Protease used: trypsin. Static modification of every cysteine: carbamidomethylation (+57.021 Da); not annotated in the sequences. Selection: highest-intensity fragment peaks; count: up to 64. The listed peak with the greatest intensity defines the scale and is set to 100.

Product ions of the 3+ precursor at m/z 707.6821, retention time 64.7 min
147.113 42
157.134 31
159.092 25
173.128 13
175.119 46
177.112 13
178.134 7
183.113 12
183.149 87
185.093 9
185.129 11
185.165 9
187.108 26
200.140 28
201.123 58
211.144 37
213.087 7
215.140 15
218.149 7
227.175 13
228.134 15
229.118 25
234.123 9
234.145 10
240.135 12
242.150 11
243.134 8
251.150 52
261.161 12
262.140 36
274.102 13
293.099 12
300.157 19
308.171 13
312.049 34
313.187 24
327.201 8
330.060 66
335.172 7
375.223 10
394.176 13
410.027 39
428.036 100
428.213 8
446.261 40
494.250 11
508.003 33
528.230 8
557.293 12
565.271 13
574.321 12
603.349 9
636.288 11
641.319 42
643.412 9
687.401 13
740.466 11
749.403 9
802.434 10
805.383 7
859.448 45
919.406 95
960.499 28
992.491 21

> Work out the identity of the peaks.
b7 = 919.406, b2 = 251.150, y8 = 859.448, b5 = 641.319, y1 = 147.113, y4 = 446.261, y2 = 262.140, y9 = 960.499, immonium W = 159.092, internal IQA = 313.187, internal ALD = 300.157, b3 = 308.171, internal TGD = 274.102, y6 = 687.401, y5-NH3 = 557.293, y5 = 574.321, b4 = 494.250, y3 = 375.223, y7 = 802.434, internal DIQA = 428.213, y14-H2O²⁺ = 805.383

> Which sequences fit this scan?
LHGWFYDIETGDIQALDK [very strong, 99%]

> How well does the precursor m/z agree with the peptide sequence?
The m/z should be 707.6811 in theory, so the error is +1.4 ppm.

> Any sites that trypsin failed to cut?
None.

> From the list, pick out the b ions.
b2, b3, b4, b5 and b7.